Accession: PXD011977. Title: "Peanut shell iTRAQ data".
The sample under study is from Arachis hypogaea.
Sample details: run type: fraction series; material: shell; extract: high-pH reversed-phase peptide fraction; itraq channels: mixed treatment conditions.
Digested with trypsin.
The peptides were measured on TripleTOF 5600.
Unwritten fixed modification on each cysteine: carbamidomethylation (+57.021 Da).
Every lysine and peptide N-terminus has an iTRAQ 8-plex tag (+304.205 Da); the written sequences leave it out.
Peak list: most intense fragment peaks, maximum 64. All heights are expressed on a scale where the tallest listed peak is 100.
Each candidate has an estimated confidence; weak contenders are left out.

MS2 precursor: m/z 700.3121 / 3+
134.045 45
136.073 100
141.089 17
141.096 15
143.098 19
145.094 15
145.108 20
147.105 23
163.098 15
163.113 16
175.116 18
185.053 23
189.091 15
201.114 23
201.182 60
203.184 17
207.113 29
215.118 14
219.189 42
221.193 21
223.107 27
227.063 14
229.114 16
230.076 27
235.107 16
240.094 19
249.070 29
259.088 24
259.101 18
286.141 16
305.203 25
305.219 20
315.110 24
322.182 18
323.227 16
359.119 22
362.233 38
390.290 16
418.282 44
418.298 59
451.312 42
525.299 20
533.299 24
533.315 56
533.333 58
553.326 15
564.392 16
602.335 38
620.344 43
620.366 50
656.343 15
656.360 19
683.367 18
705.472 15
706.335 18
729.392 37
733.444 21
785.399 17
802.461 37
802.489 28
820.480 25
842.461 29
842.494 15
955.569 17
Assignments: 134.045 -> y1 | 249.070 -> y2 | 418.298 -> b1 | 533.315 -> b2 | 620.366 -> b3 | 733.444 -> b4 | 820.480 -> b5 | 602.335 -> b3-18 | 802.461 -> b5-18 | 136.073 -> immonium Y
Candidate: LDSLSFSYNNFEEDD 99%
Modified residues: only the fixed ones
Formula: C85[13C]7H131N20[15N]O35
Theoretical neutral mass: 2097.9322 Da
Error: -8.4 ppm
Intensity explained: 27%
Protein's organism: Arachis hypogaea